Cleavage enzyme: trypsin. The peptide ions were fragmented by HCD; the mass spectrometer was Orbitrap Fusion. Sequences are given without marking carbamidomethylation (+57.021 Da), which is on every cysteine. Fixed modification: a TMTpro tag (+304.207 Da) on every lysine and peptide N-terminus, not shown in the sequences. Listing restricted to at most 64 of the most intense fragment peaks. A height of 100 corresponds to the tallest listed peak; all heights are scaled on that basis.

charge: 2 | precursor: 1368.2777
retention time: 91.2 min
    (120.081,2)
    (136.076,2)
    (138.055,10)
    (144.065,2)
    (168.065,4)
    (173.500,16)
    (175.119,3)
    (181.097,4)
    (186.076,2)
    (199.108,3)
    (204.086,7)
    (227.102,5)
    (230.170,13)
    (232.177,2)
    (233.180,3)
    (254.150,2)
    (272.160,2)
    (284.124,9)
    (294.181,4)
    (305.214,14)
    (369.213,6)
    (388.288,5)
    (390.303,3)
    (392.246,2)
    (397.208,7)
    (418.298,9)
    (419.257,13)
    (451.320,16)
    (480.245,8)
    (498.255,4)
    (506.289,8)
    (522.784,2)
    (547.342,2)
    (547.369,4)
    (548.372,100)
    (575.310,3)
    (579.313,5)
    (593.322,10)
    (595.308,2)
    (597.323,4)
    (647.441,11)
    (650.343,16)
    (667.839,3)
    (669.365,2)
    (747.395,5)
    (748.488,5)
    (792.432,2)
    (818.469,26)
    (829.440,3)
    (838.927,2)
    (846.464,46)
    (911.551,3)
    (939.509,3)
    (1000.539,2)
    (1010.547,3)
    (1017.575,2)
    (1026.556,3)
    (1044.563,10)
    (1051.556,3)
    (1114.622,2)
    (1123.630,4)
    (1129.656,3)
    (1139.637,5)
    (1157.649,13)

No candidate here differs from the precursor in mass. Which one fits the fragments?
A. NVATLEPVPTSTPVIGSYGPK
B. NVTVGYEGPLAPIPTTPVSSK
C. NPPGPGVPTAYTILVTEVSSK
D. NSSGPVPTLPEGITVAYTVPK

Candidate D: NSSGPVPTLPEGITVAYTVPK. b and y ions with a match: 3 for A, 2 for B, 2 for C and 13 for D.

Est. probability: 0.99
Fragment ions: imm Y at 136.076 | int. PT-H2O at 181.097 | int. PT at 199.108 | int. PE at 227.102 | int. GPV at 254.150 | int. GIT at 272.160 | int. PEG at 284.124 | int. PVP at 294.181 | whole tag at 305.214 | int. LPEG at 397.208 | b1 at 419.257 | y1 at 451.320 | int. PEGIT at 498.255 | b2 at 506.289 | y2 at 548.372 | b3-H2O at 575.310 | b3 at 593.322 | int. PTLPEG at 595.308 | int. PEGITV at 597.323 | y3 at 647.441 | b4 at 650.343 | b5 at 747.395 | y4 at 748.488 | a6 at 818.469 | b6-NH3 at 829.440 | b6 at 846.464 | y5 at 911.551 | b8-H2O at 1026.556 | b8 at 1044.563 | a9 at 1129.656 | b9-H2O at 1139.637 | b9 at 1157.649